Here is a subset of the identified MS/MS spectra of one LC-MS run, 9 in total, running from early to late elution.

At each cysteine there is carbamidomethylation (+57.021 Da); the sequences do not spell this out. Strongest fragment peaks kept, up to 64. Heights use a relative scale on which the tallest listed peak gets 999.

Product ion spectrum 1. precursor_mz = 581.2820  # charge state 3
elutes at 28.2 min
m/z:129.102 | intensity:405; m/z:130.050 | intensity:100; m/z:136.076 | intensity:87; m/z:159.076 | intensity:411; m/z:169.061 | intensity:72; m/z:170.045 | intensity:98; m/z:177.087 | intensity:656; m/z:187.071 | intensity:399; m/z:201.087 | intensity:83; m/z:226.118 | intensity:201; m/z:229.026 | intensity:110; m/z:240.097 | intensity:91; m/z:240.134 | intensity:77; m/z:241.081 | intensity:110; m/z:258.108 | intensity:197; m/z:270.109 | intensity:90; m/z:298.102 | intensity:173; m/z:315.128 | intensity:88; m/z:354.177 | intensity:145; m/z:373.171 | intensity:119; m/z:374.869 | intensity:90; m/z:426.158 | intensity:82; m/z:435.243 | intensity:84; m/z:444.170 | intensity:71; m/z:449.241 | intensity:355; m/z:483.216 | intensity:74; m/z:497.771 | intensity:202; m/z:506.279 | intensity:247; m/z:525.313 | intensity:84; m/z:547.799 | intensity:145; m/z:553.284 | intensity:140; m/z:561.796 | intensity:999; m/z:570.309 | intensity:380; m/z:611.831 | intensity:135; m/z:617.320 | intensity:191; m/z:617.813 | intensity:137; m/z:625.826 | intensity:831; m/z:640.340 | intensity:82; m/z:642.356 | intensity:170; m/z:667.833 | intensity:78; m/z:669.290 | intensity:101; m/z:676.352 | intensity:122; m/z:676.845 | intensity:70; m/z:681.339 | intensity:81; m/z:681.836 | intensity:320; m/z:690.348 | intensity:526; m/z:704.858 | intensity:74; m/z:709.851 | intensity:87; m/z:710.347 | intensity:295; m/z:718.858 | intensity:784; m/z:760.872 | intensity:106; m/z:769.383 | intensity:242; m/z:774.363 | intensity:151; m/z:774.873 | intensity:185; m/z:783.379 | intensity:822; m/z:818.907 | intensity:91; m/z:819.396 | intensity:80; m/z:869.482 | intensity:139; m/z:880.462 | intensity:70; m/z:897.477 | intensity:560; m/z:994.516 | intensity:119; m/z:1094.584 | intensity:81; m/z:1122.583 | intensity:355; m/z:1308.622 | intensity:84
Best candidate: KEDLRPSAPQQEGEAS - 0.99
Mods: none | Chemical formula: C71H116N22O29 | Theoretical neutral mass: 1740.8279 Da | Share of listed intensity explained: 69% | Protein: Gamma-synuclein (SNCG, O76070) | Residues the ladder does not order: K1-D3, L4-R5, P6-A8, A15-S16
Explained peaks:
- y2-18, 159.08
- int. EG-18, 169.06
- y2, 177.09
- int. EG, 187.07
- int. EA, 201.09
- int. PQ, 226.12
- int. QE-18, 240.10
- b2-18, 240.13
- int. QE, 258.11
- int. QEG, 315.13
- int. PQQ, 354.18
- b3, 373.17
- int. QEGE, 444.17
- b8^2, 449.24
- int. PQQE, 483.22
- b9^2, 497.77
- b10-17^2, 553.28
- b10^2, 561.80
- b11^2, 625.83
- b5, 642.36
- b12-18^2, 681.34
- b12-17^2, 681.84
- b12^2, 690.35
- b13-18^2, 709.85
- b13-17^2, 710.35
- b13^2, 718.86
- b14-17^2, 774.87
- b14^2, 783.38
- a8, 869.48
- b8, 897.48
- b10, 1122.58

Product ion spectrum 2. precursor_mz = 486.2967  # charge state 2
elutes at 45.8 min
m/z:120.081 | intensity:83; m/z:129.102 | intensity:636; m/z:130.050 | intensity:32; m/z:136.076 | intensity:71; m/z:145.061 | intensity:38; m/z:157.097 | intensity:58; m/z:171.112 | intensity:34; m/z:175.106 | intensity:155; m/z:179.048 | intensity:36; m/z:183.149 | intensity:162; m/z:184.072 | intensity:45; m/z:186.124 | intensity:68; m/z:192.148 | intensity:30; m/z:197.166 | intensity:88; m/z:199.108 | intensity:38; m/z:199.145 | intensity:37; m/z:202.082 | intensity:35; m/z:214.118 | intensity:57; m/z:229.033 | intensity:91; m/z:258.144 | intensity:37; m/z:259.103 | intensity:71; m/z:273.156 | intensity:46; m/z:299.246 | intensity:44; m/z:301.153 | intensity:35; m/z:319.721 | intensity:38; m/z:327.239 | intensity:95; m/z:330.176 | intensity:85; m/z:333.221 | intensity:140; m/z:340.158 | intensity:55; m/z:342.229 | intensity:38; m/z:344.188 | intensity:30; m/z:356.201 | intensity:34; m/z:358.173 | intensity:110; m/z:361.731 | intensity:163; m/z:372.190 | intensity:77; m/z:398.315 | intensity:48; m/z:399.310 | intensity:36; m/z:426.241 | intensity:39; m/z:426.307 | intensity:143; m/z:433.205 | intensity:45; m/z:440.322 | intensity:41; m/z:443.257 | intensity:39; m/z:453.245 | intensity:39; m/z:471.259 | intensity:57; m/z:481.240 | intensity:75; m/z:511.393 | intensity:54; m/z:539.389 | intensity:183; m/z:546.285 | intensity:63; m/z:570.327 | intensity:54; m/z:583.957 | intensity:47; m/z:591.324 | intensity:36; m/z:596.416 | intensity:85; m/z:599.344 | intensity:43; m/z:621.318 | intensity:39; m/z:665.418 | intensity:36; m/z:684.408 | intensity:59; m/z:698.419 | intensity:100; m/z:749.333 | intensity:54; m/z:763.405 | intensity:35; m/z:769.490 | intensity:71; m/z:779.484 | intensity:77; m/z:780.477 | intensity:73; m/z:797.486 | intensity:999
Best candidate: KVVVLGSGGVG - 0.99
Mods: none | Chemical formula: C43H78N12O13 | Theoretical neutral mass: 970.5811 Da | Share of listed intensity explained: 54% | Residues the ladder does not order: K1-V3, V10-G11
Explained peaks:
- int. GS, 145.06
- y2-18, 157.10
- int. LG, 171.11
- y2, 175.11
- int. GSG-18, 184.07
- int. VV, 199.15
- int. GSG, 202.08
- y3-18, 214.12
- int. LGS, 258.14
- int. GSGG, 259.10
- a3, 299.25
- b3, 327.24
- b7-18^2, 333.22
- b7^2, 342.23
- y5-18, 358.17
- b8-18^2, 361.73
- a4, 398.32
- b4, 426.31
- y6, 433.21
- a5, 511.39
- b5, 539.39
- y7, 546.29
- b6, 596.42
- a9, 769.49
- b9-18, 779.48
- b9-17, 780.48
- b9, 797.49

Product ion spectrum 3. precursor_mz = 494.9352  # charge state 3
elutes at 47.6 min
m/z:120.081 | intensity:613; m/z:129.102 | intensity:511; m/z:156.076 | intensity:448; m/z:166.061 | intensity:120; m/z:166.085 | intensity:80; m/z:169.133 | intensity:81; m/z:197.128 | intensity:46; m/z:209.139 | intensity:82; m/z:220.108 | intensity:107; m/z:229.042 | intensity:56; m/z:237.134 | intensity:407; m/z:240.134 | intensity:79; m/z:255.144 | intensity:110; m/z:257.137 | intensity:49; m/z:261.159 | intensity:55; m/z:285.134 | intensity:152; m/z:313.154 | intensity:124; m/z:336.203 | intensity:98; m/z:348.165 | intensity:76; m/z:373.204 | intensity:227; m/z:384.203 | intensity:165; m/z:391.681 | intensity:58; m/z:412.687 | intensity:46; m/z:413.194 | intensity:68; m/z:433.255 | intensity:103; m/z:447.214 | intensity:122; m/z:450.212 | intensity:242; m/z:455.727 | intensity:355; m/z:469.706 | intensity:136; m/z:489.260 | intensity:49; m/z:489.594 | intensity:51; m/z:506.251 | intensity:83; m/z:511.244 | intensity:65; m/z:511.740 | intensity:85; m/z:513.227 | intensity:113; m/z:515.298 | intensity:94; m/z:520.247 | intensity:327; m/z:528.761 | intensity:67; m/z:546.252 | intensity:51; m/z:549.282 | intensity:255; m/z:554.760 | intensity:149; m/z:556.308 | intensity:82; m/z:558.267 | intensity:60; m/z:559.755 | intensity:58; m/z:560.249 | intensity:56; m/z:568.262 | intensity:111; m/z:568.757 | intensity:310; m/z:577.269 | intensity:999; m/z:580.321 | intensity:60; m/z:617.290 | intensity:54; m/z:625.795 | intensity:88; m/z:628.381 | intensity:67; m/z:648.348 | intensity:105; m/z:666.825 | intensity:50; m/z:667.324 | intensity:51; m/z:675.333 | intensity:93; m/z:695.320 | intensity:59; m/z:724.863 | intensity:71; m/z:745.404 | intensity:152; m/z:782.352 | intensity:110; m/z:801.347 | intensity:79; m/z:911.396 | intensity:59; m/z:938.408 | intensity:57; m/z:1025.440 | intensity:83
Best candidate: KENPEEKLFIVH - 0.90
Mods: none | Chemical formula: C68H107N17O20 | Theoretical neutral mass: 1481.7878 Da | Share of listed intensity explained: 25% | Protein: Ermin (ERMN, Q8TAM6) | Residues the ladder does not order: K1-N3, P4-K7, F9-I10
Explained peaks:
- imm F, 120.08
- y1, 156.08
- y2-18, 237.13
- b2-18, 240.13
- y2, 255.14
- prec-17^3, 489.26
- prec-17^3+i, 489.59
- y4, 515.30
- b9-18^2, 549.28
- y9^2, 556.31
- y5, 628.38

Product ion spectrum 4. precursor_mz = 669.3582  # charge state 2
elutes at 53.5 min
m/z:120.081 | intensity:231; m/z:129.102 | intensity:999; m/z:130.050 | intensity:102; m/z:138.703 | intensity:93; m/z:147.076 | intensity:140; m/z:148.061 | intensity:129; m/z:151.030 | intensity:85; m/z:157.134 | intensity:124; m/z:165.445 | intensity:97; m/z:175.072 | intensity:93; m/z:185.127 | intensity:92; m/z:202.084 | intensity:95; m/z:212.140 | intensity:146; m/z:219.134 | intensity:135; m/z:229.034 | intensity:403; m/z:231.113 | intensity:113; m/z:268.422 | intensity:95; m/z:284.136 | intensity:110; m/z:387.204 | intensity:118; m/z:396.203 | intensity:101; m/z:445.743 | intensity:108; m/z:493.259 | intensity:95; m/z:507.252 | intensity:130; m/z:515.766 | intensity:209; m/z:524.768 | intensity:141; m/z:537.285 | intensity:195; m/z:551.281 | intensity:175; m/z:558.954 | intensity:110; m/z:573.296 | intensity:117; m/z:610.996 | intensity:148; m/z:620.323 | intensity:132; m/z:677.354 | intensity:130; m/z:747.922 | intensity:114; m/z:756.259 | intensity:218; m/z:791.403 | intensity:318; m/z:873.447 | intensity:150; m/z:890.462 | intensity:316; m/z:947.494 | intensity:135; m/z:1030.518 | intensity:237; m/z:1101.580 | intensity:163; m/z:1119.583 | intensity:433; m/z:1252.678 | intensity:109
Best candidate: KATAAFSNVGTAIS - 0.90
Mods: none | Chemical formula: C58H96N16O20 | Theoretical neutral mass: 1336.6987 Da | Share of listed intensity explained: 48% | Protein: Tumor protein D53 (TPD52L1, Q16890) | Residues the ladder does not order: K1-S7, I13-S14
Explained peaks:
- imm F, 120.08
- int. AI-28, 157.13
- int. AI, 185.13
- int. SN, 202.08
- y2, 219.13
- b8-18^2, 387.20
- b8^2, 396.20
- b9^2, 445.74
- b11-18^2, 515.77
- b11^2, 524.77
- b12-18^2, 551.28
- b6-17, 573.30
- b7, 677.35
- b8, 791.40
- b9-17, 873.45
- b9, 890.46
- b10, 947.49
- b11-18, 1030.52
- b12-18, 1101.58
- b12, 1119.58

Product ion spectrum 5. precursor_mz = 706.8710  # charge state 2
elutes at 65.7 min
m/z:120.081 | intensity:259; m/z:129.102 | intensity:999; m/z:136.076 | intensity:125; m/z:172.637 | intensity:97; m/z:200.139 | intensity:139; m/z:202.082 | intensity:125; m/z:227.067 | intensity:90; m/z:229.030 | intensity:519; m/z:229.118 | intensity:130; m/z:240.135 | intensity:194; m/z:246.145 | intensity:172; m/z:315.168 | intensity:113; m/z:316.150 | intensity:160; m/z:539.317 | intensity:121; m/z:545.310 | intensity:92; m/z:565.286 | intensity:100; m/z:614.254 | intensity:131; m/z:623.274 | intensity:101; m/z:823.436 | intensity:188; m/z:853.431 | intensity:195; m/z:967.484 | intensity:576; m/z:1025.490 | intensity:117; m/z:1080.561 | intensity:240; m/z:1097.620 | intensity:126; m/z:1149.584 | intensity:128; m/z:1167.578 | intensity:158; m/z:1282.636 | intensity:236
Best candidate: KEPALNEANLSNL - 0.90
Mods: none | Chemical formula: C60H101N17O22 | Theoretical neutral mass: 1411.7307 Da | Share of listed intensity explained: 39% | Protein: Proteasome activator complex subunit 1 (PSME1, Q06323) | Residues the ladder does not order: K1-L5, N6-A8, N12-L13
Explained peaks:
- y2-17, 229.12
- b2-18, 240.14
- y2, 246.15
- y3-18, 315.17
- y3-17, 316.15
- b5, 539.32
- b8, 853.43
- b9, 967.48
- b10, 1080.56
- b11-18, 1149.58
- b11, 1167.58

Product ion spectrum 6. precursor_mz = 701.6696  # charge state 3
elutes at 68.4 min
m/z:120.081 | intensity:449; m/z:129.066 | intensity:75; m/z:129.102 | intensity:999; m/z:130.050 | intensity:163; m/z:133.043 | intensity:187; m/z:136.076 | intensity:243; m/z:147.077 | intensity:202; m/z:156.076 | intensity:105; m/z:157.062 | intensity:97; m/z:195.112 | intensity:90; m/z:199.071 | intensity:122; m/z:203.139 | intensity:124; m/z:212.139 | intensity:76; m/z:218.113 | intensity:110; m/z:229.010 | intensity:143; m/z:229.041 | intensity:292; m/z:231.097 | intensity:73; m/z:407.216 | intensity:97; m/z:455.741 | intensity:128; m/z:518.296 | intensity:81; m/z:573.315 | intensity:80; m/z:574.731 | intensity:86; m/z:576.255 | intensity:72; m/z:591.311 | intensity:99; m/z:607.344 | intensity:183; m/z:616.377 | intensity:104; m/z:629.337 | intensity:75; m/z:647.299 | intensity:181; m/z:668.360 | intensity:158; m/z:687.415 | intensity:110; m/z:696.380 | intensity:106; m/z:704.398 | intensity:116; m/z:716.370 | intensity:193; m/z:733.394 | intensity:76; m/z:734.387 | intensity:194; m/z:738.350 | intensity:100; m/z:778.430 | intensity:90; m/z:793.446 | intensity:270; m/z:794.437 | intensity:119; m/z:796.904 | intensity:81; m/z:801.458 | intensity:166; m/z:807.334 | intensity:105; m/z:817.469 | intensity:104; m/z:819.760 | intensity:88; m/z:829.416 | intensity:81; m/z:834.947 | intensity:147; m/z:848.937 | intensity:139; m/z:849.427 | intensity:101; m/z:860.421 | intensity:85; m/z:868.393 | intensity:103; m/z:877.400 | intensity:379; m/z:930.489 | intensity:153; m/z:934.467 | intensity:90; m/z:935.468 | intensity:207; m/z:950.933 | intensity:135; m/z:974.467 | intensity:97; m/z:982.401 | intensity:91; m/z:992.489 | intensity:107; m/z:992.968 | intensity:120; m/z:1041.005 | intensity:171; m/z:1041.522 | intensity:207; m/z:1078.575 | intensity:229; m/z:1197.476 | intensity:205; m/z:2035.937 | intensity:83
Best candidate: KSSDASACSSSEISVKEFLA - 0.90
Mods: only the fixed ones | Chemical formula: C87H143N23O35S | Theoretical neutral mass: 2101.9838 Da | Share of listed intensity explained: 25% | Protein: Isoform 5 of cAMP-dependent protein kinase catalytic subunit beta (PRKACB, P22694-5) | Residues the ladder does not order: K1-A7, S14-V15, K16-E17, L19-A20
Explained peaks:
- imm F, 120.08
- imm C(cam), 133.04
- y2, 203.14
- y9^2, 518.30
- y5, 607.34
- b7, 647.30
- y7, 793.45
- b8, 807.33
- b17-18^2, 868.39
- b17^2, 877.40
- b18^2, 950.93
- b12, 1197.48

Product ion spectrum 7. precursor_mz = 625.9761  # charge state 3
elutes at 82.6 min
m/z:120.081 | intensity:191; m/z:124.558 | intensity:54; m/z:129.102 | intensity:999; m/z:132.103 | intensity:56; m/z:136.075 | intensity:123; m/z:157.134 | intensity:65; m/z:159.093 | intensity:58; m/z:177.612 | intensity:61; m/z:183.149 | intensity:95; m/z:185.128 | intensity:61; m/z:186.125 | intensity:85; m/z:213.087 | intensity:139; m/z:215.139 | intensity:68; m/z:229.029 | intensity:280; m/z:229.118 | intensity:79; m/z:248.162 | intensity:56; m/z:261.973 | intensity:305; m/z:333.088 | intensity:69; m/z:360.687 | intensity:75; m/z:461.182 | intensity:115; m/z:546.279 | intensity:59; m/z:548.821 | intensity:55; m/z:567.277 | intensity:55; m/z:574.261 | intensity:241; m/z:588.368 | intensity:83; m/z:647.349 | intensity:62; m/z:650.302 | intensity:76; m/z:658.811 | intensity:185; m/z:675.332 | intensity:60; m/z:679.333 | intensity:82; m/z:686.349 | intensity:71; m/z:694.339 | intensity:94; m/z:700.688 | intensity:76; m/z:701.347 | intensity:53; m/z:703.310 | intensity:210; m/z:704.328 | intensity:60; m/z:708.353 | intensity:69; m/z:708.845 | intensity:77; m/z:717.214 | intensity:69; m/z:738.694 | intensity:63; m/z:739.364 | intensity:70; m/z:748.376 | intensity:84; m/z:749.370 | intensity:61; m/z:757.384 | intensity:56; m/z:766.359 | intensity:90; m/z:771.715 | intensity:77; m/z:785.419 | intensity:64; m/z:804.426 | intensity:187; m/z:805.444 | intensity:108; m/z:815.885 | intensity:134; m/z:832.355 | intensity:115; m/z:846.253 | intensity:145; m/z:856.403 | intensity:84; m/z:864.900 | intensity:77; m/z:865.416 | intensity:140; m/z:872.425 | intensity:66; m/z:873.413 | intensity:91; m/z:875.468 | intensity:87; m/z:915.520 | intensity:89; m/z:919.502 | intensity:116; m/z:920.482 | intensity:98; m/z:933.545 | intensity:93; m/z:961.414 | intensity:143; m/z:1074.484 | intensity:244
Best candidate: KCGDLEEELKNVTNNL - 0.99
Mods: only the fixed ones | Chemical formula: C77H130N22O30S | Theoretical neutral mass: 1874.9044 Da | Share of listed intensity explained: 26% | Protein: Tropomyosin alpha-4 chain (TPM4, P67936) | Residues the ladder does not order: K1-D4, K10-N11, T13-N14
Explained peaks:
- y1, 132.10
- y2-17, 229.12
- int. CGD, 333.09
- b4, 461.18
- b5, 574.26
- b11-17^2, 650.30
- b11^2, 658.81
- b6, 703.31
- b12^2, 708.35
- y13-17^2, 757.38
- y7-17, 785.42
- b14^2, 815.89
- b7, 832.36
- y15-18^2, 865.42
- y8, 915.52
- b9, 1074.48

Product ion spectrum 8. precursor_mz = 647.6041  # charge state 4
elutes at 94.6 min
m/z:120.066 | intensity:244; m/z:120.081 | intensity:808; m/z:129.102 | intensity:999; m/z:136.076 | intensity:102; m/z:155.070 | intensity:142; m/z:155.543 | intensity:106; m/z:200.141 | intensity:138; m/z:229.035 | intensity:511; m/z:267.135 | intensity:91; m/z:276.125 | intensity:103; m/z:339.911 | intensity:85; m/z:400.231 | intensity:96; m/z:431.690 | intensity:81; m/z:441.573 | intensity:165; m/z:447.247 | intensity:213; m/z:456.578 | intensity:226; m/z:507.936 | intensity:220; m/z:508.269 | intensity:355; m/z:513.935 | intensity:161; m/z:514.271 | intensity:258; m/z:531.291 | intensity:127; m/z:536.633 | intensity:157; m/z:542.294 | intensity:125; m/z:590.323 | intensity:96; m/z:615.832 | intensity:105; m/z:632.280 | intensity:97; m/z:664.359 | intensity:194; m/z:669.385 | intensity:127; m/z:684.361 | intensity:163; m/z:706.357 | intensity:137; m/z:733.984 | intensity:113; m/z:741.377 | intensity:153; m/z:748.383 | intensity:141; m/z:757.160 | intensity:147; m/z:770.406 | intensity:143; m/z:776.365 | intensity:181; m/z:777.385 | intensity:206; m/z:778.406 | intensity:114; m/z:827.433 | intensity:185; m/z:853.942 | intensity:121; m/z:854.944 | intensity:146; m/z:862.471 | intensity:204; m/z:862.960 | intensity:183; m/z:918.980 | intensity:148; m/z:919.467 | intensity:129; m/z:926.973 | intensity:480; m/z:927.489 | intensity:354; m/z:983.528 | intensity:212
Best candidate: KLCFLDKVEPHATIAEIKNLFT - 0.90
Mods: only the fixed ones | Chemical formula: C119H191N29O33S | Theoretical neutral mass: 2586.3880 Da | Share of listed intensity explained: 35% | Protein: Very-long-chain enoyl-CoA reductase (TECR, Q9NZ01) | Residues the ladder does not order: K1-D6, K7-P10, A12-T13, I14-A15, K18-L20
Explained peaks:
- y1, 120.07
- imm F, 120.08
- y2, 267.14
- b11^3, 456.58
- b13^3, 513.94
- b13^3+i, 514.27
- b10^2, 615.83
- b11^2, 684.36
- b13^2, 770.41
- b6, 777.39
- b15-17^2, 853.94
- b15^2, 862.47
- b16^2, 926.97
- b17^2, 983.53

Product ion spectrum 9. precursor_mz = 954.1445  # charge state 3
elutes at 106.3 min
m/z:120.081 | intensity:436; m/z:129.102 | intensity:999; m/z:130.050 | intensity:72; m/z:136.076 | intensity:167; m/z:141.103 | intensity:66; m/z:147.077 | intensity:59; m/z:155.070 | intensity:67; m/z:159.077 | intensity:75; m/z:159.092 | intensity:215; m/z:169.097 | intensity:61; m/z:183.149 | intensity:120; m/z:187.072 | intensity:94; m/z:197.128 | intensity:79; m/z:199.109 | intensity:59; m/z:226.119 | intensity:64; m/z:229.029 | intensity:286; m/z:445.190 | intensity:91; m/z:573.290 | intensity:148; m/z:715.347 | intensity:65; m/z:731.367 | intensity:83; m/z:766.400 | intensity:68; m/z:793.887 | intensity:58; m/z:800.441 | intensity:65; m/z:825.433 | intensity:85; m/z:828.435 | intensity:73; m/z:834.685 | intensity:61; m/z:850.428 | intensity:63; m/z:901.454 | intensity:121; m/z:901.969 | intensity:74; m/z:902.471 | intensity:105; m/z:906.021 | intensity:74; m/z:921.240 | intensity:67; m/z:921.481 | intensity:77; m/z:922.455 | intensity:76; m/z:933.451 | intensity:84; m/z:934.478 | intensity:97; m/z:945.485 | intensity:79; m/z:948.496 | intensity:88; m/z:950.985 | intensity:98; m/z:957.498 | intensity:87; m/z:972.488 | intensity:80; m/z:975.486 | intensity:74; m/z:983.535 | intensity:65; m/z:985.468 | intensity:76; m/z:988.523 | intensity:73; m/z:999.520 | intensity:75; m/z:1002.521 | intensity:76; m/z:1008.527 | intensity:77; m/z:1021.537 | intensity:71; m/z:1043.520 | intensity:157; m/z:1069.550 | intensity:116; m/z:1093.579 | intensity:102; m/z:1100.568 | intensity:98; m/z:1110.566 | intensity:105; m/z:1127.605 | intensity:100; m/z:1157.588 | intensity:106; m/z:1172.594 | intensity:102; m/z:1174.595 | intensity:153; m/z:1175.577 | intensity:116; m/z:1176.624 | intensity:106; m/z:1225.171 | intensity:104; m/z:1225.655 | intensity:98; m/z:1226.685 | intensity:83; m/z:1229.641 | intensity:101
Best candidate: KQFVQWDELLCQLEAATQVKPAEE - 0.90
Mods: only the fixed ones | Chemical formula: C127H198N32O41S | Theoretical neutral mass: 2859.4113 Da | Share of listed intensity explained: 23% | Protein: Dynactin subunit 3 (DCTN3, O75935) | Residues the ladder does not order: K1-L9, L10-L13, T17-V19, P21-E24
Explained peaks:
- b2-18^2, 120.08
- y1-18, 130.05
- imm W, 159.09
- y4, 445.19
- y5, 573.29
- b11-18^2, 715.35
- y8, 901.45
- y9, 972.49
- y10, 1043.52
- y11, 1172.59
- b9, 1174.60

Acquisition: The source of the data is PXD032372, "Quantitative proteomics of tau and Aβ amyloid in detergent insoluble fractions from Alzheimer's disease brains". Organism(s): Homo sapiens. Proteins were cut into peptides with Lys-N. Mass spectrometer Orbitrap Eclipse, fragmentation HCD.